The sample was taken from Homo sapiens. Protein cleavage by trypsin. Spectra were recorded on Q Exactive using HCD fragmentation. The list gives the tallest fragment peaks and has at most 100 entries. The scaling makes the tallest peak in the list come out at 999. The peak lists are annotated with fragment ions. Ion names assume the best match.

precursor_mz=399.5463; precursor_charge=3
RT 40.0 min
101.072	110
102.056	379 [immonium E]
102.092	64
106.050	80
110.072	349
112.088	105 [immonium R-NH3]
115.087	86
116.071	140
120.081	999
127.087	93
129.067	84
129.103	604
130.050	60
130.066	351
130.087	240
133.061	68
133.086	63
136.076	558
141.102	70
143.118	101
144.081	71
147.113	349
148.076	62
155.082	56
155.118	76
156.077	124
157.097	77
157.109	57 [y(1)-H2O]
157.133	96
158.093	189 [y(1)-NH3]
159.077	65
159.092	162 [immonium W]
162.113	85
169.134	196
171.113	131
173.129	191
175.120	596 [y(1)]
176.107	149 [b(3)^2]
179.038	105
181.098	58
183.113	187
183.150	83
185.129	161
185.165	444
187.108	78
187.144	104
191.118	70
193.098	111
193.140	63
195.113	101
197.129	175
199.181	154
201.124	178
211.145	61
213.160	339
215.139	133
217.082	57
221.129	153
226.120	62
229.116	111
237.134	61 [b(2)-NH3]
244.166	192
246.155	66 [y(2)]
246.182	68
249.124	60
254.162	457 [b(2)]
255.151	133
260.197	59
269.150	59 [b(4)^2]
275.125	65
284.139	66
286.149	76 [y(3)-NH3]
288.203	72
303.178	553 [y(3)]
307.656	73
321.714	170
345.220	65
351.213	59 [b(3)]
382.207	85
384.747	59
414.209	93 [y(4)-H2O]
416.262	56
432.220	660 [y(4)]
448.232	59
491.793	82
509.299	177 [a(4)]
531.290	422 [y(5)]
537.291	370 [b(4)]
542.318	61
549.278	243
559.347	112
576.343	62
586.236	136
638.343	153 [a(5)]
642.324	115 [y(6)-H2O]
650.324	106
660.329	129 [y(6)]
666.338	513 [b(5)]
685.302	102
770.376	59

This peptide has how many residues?
Residues: 10.

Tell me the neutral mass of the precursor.
From (m/z − 1.00728) × 3 we get 1195.617 Da.

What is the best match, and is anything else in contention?
RPPWEVEGAR
Assignment confidence: firm, 99%